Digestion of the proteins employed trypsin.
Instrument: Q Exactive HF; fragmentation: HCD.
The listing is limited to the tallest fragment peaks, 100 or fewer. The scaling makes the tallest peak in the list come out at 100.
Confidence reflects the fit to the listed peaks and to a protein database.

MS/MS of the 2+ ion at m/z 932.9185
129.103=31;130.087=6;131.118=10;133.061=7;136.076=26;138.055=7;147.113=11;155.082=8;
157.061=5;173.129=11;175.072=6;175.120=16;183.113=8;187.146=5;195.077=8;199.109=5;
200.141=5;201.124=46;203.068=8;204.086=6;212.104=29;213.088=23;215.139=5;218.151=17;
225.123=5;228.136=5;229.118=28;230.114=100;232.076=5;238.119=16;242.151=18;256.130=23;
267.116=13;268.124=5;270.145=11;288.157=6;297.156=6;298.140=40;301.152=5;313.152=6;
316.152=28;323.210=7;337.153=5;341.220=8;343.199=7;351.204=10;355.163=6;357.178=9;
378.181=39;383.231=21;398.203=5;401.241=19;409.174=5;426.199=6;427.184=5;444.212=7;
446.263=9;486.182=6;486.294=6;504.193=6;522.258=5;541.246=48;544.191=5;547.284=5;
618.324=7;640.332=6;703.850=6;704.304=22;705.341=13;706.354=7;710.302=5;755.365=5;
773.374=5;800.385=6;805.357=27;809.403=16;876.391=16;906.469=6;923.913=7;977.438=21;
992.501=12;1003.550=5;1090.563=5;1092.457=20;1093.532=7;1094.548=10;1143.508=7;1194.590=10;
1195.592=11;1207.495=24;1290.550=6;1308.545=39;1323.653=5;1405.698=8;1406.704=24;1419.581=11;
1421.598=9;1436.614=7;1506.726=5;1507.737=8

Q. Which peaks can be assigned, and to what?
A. y1 = 147.113, y2 = 218.151, y3 = 378.181, y4 = 541.246, y5 = 704.304, y6 = 805.357, y7 = 876.391, y8 = 977.438, y9 = 1092.457, y10 = 1207.495, y11 = 1308.545, y12 = 1436.614, b2 = 229.118, b3 = 316.152, b7 = 773.374, y1-H2O = 129.103, y1-NH3 = 130.087, y2-H2O = 200.141, y12-NH3 = 1419.581, b3-H2O = 298.140, b6-H2O = 640.332, b7-H2O = 755.365, b11-H2O = 1143.508, a2 = 201.124, a3 = 288.157, precursor-H2O++ = 923.913, int. N[Deamidated]S-CO = 175.072, int. N[Deamidated]S = 203.068, int. QT-H2O = 212.104, int. QT = 230.114, int. C[Carbamidomethyl]A = 232.076, int. LQ = 242.151, int. LQT = 343.199, int. N[Deamidated]SLQ = 444.212, imm Y = 136.076

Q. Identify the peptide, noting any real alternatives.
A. LN[Deamidated]SLQTDDTATYYC[Carbamidomethyl]AK (98%)

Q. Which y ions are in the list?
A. y1, y2, y3, y4, y5, y6, y7, y8, y9, y10, y11 and y12.

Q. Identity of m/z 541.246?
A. The peak at m/z 541.246 is assigned to y4, which represents the last 4 residues (YCAK), charge 1+.

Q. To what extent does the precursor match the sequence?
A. The error is +1.5 ppm, given a calculated m/z of 932.9171.

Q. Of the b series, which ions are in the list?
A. b2, b3 and b7.